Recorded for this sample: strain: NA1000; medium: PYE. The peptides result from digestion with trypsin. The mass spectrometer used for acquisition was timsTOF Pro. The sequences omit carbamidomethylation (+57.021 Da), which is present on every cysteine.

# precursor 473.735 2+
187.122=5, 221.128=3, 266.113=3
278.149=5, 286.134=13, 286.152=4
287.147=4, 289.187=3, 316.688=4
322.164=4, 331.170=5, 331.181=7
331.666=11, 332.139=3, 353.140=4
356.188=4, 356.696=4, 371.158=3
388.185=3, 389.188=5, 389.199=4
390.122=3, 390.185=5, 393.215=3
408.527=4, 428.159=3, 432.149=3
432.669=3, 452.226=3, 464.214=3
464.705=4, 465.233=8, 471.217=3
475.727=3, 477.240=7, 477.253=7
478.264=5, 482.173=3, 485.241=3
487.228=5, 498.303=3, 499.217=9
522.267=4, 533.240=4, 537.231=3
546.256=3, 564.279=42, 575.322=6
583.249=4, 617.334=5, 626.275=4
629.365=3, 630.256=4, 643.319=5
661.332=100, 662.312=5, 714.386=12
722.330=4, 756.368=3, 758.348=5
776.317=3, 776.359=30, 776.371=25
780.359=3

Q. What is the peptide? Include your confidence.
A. GLDPSAQMK (99%)

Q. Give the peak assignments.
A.
278.149  y2
322.164  y6-H2O++
331.170  y6++
371.158  int DPSA
389.188  y3-NH3
477.253  y4
564.279  y5
643.319  y6-H2O
661.332  y6
758.348  y7-H2O
776.359  y7

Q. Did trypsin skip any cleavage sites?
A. No missed sites.

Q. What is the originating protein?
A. Type I restriction-modification system specificity subunit (CCNA_00657, A0A0H3C7H7), residues 219 to 227.

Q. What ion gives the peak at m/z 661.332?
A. m/z 661.332 is y6: the last 6 residues (PSAQMK), charge 1+.